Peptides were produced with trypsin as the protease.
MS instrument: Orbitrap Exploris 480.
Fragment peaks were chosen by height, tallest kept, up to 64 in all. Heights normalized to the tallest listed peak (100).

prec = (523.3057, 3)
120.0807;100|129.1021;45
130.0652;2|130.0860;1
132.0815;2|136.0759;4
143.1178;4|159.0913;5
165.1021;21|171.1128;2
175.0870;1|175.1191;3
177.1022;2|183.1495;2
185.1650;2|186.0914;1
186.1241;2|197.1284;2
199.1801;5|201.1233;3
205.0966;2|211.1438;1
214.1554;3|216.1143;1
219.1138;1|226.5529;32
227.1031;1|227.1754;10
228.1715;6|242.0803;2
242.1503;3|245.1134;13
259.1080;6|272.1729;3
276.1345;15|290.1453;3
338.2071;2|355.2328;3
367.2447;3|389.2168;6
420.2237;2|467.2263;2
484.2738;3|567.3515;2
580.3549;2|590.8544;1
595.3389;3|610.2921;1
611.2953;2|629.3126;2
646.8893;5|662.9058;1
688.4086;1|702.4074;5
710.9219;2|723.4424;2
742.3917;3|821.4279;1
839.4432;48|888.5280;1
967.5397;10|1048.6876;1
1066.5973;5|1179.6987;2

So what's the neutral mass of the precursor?
The expression (m/z − 1.00728) × 3 evaluates to 1566.895 Da.

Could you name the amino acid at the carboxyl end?
Glutamate, written E.

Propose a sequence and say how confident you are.
FQLLVKPLRPMPE 99%

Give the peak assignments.
F immonium (120.0807), int PL-CO (183.1495), int LL-CO (199.1801), int PL (211.1438), int QL-CO (214.1554), y2-H2O (227.1031), int LL (227.1754), int VK (228.1715), int QL (242.1503), y2 (245.1134), b2-NH3 (259.1080), b2 (276.1345), int QLL (355.2328), int PLR (367.2447), b3 (389.2168), y7++ (420.2237), y8++ (484.2738), int PLRPM (595.3389), y5-H2O (611.2953), y5 (629.3126), y11++ (646.8893), b12-NH3++ (702.4074), b12++ (710.9219), y6 (742.3917), y7-H2O (821.4279), y7 (839.4432), y8 (967.5397), y9 (1066.5973), y10 (1179.6987)

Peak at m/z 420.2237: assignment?
The annotation at m/z 420.2237 is y7++, which stands for the last 7 residues (PLRPMPE), charge 2+.

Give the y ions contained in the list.
y2, y5, y6, y7, y8, y9, y10 and y11.